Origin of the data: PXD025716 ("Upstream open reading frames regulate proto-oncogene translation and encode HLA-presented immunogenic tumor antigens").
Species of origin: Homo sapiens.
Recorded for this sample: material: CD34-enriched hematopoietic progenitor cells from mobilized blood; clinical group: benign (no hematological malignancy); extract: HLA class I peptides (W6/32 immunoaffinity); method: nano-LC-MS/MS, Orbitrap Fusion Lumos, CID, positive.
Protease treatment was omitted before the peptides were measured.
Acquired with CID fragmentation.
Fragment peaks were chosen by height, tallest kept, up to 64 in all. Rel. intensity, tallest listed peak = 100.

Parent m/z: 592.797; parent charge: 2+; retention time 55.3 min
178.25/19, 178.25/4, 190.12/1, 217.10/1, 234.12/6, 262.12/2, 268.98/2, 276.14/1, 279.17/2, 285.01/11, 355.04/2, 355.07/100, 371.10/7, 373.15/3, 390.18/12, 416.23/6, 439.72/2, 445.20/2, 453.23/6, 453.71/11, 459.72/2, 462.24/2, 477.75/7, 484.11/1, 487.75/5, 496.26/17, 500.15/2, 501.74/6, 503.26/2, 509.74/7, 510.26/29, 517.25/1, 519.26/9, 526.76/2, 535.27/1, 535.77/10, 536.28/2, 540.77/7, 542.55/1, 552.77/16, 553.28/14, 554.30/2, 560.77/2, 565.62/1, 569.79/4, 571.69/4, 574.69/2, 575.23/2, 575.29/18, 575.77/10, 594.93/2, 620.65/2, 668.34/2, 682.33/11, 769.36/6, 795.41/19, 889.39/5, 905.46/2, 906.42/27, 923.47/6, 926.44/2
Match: NFQIEHHLF
Confidence in the match: very high
PTMs: none; Molecular formula: C56H77N15O14; Share of listed intensity explained: 41%; Backbone bonds with an ion: 8 of 8; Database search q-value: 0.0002; Residues the ladder does not order: none
Peak annotations:
| m/z | ion |
|---|---|
| 510.26 | b8^2+ |
| 906.42 | b7 |
| 795.41 | y6 |
| 553.28 | y4 |
| 390.18 | b3 |
| 682.33 | y5 |
| 453.71 | b7^2+ |
| 535.77 | y8^2+ |
| 416.23 | y3 |
| 234.12 | a2 |
| 501.74 | b8-17^2+ |
| 453.23 | y7-18^2+ |
| 923.47 | y7 |
| 769.36 | b6 |
| 889.39 | b7-17 |
| 373.15 | b3-17 |
| 279.17 | y2 |
| 462.24 | y7^2+ |
| 262.12 | b2 |
| 503.26 | b4 |
| 905.46 | y7-18 |
| 526.76 | y8-18^2+ |
| 445.20 | b7-17^2+ |
| 517.25 | internal IEHH |
| 535.27 | y4-18 |
| 276.14 | internal FQ |